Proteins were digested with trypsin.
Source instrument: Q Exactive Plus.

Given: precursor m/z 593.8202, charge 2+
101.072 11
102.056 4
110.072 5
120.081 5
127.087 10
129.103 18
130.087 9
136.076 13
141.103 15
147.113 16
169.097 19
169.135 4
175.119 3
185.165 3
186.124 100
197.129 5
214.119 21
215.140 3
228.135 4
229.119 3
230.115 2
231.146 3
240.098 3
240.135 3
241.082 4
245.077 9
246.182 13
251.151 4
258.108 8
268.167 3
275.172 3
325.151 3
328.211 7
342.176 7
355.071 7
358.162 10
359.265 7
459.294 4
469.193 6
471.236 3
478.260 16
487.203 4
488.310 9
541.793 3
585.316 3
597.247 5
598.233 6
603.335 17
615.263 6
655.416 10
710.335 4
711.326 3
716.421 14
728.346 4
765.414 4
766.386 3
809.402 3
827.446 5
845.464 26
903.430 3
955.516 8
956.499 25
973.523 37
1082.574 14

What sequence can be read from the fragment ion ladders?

From precursor m/z 593.8202 and charge 2+, the neutral mass comes to 1185.626 Da.

y series read C-terminus first; origin at water plus a proton (19.018):
y1 147.113: +128.095 = K
y2 246.182: +99.069 = V
y3 359.265: +113.083 = L/I
y4 488.310: +129.045 = E
y5 603.335: +115.025 = D
y6 716.421: +113.086 = L/I
y7 845.464: +129.043 = E
y8 973.523: +128.059 = Q
Gap from the last y ion to MH+: 213.11 = a gap that fits G + R, or N + V (order open)

b ions in order from the N-terminus, measured from a proton (1.007):
b2 214.119: +213.112 = a gap that fits G + R, or N + V (order open)
b3 342.176: +128.057 = Q

What the steps support is [gap 213.112]QELDELVK; they leave the rest open. Read L as L or I.

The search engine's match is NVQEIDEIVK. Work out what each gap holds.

The gap of 213.112 is NV, calculated 213.111.
The whole peptide comes to 1185.624 Da, against 1185.626 measured.

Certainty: almost certain
Peak annotations: 147.113: y1, 246.182: y2, 359.265: y3, 488.310: y4, 603.335: y5, 716.421: y6, 845.464: y7, 973.523: y8, 214.119: b2, 342.176: b3, 129.103: y1-H2O, 130.087: y1-NH3, 827.446: y7-H2O, 955.516: y8-H2O, 956.499: y8-NH3, 478.260: y8-H2O^2, 325.151: b3-NH3, 186.124: a2, 228.135: int VQ, 229.119: int ID, 230.115: int QE-CO, 240.098: int QE-H2O, 245.077: int DE, 258.108: int QE, 358.162: int EID, 487.203: int EIDE, 101.072: Imm-Q, 102.056: Imm-E